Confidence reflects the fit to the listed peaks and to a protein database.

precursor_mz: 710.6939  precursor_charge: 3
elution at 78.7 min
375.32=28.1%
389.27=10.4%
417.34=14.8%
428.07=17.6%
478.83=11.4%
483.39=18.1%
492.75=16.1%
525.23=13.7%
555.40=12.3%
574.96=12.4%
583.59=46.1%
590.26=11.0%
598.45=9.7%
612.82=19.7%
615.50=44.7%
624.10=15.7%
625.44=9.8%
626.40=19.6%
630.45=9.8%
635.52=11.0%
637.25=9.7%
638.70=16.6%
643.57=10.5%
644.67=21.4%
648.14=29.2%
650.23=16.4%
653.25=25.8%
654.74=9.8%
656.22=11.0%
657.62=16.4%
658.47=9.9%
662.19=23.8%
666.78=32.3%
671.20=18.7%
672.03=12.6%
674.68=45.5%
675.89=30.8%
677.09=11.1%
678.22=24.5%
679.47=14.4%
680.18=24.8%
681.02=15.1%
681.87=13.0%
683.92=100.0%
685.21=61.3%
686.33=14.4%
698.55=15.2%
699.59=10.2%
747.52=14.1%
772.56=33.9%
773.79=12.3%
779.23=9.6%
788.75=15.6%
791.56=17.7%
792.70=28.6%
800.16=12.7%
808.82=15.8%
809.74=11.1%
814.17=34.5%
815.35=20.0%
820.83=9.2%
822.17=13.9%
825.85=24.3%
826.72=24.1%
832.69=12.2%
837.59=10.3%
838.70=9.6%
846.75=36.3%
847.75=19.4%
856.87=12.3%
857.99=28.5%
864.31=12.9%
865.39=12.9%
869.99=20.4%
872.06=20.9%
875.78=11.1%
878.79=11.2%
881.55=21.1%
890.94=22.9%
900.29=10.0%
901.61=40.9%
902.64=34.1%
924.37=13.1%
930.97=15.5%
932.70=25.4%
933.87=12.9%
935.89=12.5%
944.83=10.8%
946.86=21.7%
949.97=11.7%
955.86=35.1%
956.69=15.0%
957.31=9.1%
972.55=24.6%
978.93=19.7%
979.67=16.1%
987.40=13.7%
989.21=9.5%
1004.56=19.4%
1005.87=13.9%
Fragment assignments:
y3: 375.32
b3: 417.34
b5: 643.57
y11(2+): 680.18
y6: 698.55
b6: 772.56
b13(2+): 814.17
b14(2+): 878.79
b7: 901.61
Hits:
1) RMELLEEVM(+15.99)ERPPESIR (probable, 95%)
Calculated mass: 2129.0609 Da | Error: -0.5 ppm | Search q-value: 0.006 | Measured neutral mass: 2129.060 Da | Order not shown by the fragments: R1-E3, V8-R11, S15-R17

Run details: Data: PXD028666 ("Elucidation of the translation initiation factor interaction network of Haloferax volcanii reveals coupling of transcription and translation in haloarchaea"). Sample from Haloferax volcanii. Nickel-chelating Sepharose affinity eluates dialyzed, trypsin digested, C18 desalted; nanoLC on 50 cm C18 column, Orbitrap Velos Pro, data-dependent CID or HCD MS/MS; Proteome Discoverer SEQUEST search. The sample: material: cytoplasmic extract, nickel affinity eluate; extract: His6-tag co-affinity isolation, tryptic digest. Digestion was done with trypsin. Instrument used: LTQ Orbitrap Velos. Fragmentation used: CID. Fragment tolerance: 0.5 m/z.